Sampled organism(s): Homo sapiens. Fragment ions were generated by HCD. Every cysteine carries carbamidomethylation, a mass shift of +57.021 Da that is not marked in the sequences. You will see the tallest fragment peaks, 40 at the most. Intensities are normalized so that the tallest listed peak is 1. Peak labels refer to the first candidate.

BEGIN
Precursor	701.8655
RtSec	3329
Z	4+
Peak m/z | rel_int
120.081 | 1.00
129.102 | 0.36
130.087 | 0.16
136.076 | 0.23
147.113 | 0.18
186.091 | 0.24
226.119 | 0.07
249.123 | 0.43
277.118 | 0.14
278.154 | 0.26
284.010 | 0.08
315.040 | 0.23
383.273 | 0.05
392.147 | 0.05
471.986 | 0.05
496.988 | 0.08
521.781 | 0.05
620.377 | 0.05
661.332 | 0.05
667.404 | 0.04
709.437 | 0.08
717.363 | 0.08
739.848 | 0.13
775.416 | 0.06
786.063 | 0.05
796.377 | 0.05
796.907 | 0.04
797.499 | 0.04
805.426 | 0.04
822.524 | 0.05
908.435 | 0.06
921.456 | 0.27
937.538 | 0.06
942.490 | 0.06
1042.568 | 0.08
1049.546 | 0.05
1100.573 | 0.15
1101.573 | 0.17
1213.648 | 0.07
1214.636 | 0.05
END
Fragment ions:
- imm. F, 120.081
- y_1-H2O, 129.102
- y_1-NH3, 130.087
- imm. Y, 136.076
- y_1, 147.113
- a_2, 249.123
- b_2, 277.118
- y_2, 278.154
- int. IRL, 383.273
- b_3, 392.147
- b_5, 661.332
- y_5, 717.363
- y_12^2+, 739.848
- y_7, 921.456
- b_8, 942.490
- y_8, 1049.546
- b_10, 1100.573
- b_10 13C, 1101.573
- b_11, 1213.648
Best hit: FEDIRLPASALLGEENKGFYYIMK
Reliability: high
Alternative assignments: -
PTMs: none | Elemental formula: C130H198N30O37S | Monoisotopic mass: 2803.4255 Da | Matched intensity: 72% | Backbone bonds with an ion: 12 of 23 | Protein's organism: Homo sapiens